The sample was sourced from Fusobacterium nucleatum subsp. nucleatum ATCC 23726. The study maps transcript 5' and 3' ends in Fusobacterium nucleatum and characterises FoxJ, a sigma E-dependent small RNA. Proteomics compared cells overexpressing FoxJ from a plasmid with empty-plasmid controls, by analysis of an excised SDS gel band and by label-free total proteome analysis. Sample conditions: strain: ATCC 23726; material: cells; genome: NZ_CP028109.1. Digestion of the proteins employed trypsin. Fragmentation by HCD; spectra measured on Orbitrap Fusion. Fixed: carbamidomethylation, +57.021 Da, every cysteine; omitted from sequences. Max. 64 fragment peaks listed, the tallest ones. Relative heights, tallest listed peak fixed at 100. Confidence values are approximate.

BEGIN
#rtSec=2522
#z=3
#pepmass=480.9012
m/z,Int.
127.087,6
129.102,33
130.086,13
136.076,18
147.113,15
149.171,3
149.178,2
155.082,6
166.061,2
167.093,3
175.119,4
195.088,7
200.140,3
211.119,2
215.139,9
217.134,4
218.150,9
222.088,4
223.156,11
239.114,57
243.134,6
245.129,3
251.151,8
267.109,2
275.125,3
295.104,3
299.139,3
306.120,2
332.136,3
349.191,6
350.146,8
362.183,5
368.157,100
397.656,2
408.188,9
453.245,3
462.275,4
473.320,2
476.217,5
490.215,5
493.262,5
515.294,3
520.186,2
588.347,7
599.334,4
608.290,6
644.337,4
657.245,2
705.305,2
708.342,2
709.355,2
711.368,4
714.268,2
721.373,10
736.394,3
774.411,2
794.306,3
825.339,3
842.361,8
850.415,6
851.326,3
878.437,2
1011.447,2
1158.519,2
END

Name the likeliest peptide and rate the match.
KGPFCDHHLMAK (99%)

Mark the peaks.
129.10 y1-H2O; 130.09 y1-NH3; 147.11 y1; 200.14 y2-H2O; 218.15 y2; 349.19 y3; 462.28 y4; 490.22 b8^2; 599.33 y5; 705.31 b6; 736.39 y6; 825.34 b7-NH3; 842.36 b7; 1011.45 y8; 1158.52 y9

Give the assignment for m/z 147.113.
mz=147.113; ion=y1; description=the last residue (K), charge 1+

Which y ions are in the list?
y1, y2, y3, y4, y5, y6, y8 and y9.